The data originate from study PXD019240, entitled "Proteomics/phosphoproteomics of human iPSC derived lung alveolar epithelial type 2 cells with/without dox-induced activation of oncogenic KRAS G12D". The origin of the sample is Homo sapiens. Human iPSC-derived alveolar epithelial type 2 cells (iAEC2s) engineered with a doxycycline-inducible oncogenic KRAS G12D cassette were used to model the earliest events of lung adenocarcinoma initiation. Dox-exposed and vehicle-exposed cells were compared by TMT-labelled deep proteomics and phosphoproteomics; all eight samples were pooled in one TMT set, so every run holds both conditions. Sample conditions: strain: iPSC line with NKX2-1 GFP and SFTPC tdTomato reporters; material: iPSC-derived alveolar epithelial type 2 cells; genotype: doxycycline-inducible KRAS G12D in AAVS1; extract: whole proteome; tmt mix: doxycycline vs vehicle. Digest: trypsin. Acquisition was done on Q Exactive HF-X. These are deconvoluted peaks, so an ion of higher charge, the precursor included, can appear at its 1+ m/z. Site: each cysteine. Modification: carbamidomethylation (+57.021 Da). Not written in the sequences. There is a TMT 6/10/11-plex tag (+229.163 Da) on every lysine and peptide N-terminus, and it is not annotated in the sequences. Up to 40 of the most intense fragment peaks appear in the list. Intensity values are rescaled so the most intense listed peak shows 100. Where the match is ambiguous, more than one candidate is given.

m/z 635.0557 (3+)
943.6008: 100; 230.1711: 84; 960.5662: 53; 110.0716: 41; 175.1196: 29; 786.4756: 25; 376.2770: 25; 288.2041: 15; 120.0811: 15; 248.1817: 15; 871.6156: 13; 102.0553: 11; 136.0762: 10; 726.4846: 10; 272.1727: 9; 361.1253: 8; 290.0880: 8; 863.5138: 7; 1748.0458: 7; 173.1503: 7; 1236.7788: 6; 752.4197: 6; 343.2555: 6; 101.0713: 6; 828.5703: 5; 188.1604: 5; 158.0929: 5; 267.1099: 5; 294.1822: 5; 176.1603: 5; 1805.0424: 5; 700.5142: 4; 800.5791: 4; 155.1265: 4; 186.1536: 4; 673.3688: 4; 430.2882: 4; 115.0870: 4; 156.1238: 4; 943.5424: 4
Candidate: LKQDPPVIHELR
Estimated confidence: 0.99
Runners-up: none in contention
Formula: C81[13C]8H149N21[15N]2O22
Share of listed intensity explained: 67%
Bonds covered: 8 of 11
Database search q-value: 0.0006
Precursor neutral mass: 1902.145 Da
Annotation: 101.07 -> immonium Q, 102.06 -> immonium E, 110.07 -> immonium H, 158.09 -> y1-NH3, 175.12 -> y1, 230.17 -> whole tag, 267.11 -> int(HE), 288.20 -> y2, 294.18 -> int(PPV), 343.26 -> b1, 673.37 -> int(PPVIHE), 700.51 -> b2, 800.58 -> a3, 828.57 -> b3, 863.51 -> y7, 943.54 -> y8-NH3, 943.60 -> b4, 960.57 -> y8, 1236.78 -> b7